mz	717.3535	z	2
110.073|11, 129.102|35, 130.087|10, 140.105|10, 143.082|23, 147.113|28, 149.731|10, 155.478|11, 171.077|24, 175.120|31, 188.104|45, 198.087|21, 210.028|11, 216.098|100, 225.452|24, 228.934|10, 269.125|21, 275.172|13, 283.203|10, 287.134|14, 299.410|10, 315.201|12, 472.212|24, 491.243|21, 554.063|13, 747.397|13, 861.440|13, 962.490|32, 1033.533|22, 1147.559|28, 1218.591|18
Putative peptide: NTANATNSANTVQK, 0.99
Chemical formula: C56H96N20O24
Bond coverage: 8 of 13
Precursor neutral mass: 1432.692 Da
Termini: one end was not made by the enzyme
Peak annotations: 147.113 -> y1 +K, 275.172 -> y2 +Q, 747.397 -> y7, 861.440 -> y8 +N, 962.490 -> y9 +T, 1033.533 -> y10 +A, 1147.559 -> y11 +N, 1218.591 -> y12 +A, 216.098 -> b2 +NT, 287.134 -> b3 +A, 472.212 -> b5 +NA, 129.102 -> y1-H2O, 130.087 -> y1-NH3, 198.087 -> b2-H2O, 269.125 -> b3-H2O, 188.104 -> a2

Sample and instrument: Species in the dataset: Chlamydomonas reinhardtii and Saccharomyces cerevisiae. Proteins were digested with trypsin. Instrument for these spectra: Q Exactive HF. Multiply charged fragments may be listed at their singly charged m/z, since the data were charge-deconvoluted.